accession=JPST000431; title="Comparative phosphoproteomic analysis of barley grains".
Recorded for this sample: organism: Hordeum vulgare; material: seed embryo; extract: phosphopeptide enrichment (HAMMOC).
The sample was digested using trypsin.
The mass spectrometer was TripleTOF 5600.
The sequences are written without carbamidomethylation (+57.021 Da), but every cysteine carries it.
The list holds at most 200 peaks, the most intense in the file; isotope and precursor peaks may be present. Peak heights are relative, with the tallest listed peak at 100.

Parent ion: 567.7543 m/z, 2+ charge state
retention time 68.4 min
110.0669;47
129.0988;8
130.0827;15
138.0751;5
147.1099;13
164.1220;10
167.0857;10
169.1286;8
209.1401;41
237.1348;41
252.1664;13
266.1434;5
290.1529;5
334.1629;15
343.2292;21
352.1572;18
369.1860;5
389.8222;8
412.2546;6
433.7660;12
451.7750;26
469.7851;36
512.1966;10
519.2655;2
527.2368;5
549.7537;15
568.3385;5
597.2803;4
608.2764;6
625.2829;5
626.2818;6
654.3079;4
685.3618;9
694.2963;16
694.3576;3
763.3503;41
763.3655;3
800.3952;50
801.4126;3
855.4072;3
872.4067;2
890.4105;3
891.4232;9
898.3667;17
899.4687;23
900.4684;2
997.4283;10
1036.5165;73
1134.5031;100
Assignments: [(147.1099, "y1 +K"), (343.2292, "y3 +PV"), (898.3667, "y7"), (997.4283, "y8 +V"), (237.1348, "b2 +HV"), (352.1572, "b3 +D"), (512.1966, "b4 +C"), (625.2829, "b5 +I"), (130.0827, "y1-NH3"), (412.2546, "y4-H3PO4"), (685.3618, "y6-H3PO4"), (800.3952, "y7-H3PO4"), (899.4687, "y8-H3PO4"), (694.2963, "b6-H3PO4"), (890.4105, "b8-H3PO4"), (209.1401, "a2"), (900.4684, "y8-H3PO4 13C")]
Matches:
1) HVDCIS(ph)PVK: 99%
PTMs: phosphorylation on S6; Molecular formula: C45H76N13O17PS; Calculated monoisotopic mass: 1133.4940 Da; Precursor mass error: +0.0 ppm; Bonds covered: 7 of 8; Observed mass: 1133.494 Da; Residues whose order the peaks leave open: P7-V8